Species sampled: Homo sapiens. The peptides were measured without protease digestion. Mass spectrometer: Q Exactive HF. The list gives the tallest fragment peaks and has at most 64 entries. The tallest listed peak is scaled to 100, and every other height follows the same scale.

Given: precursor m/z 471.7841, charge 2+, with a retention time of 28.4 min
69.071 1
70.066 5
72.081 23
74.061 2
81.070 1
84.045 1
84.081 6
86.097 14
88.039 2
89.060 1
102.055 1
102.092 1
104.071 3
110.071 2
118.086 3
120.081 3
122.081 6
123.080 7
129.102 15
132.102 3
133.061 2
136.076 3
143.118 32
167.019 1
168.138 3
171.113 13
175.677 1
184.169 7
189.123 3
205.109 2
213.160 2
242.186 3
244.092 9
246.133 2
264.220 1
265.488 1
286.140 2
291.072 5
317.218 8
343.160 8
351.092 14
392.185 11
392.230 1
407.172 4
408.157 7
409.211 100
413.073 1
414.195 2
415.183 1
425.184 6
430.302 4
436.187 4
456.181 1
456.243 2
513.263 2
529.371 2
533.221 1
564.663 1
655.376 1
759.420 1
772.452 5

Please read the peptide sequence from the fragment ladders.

Since the precursor at m/z 471.7841 has charge 2+, its neutral mass is 941.554 Da.

The y ions, taken from the C-terminus, build up from water plus a proton (19.018):
y1 118.086: +99.068 = V
y2 189.123: +71.037 = A
y3 317.218: +128.095 = K
y4 430.302: +113.084 = L/I
y5 529.371: +99.069 = V
y7 772.452: +243.081 = possibly D + Q, or E + N, or G + W (order not shown)
Whole peptide (MH+) minus the last y ion: 170.11 = possibly A + V, or G + L/I (order not shown)

We read the b series from the N-terminus, starting from a proton (1.007):
b2 171.113: +170.106 = possibly A + V, or G + L/I (order not shown)
b3 286.140: +115.027 = D
b4 414.195: +128.055 = Q
b5 513.263: +99.068 = V

Combined: <gap 170.106>DQVLKAV. These steps give only the mass of each gap. L stands for leucine or isoleucine, which have the same mass.

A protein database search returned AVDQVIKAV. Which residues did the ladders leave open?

170.106: AV, 170.106 by calculation
Its calculated mass is 941.555 Da, and the precursor gives 941.554.

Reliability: 0.99
Peak labels: 143.118 a2, 72.081 immonium V, 86.097 immonium L/I, 171.113 b2, 343.160 internal-VDQ, 317.218 y3, 84.081 immonium K-NH3, 772.452 y7, 430.302 y4, 118.086 y1, 189.123 y2, 286.140 b3, 529.371 y5, 88.039 immonium D, 456.243 internal-DQVI, 513.263 b5, 414.195 b4, 84.045 immonium Q-NH3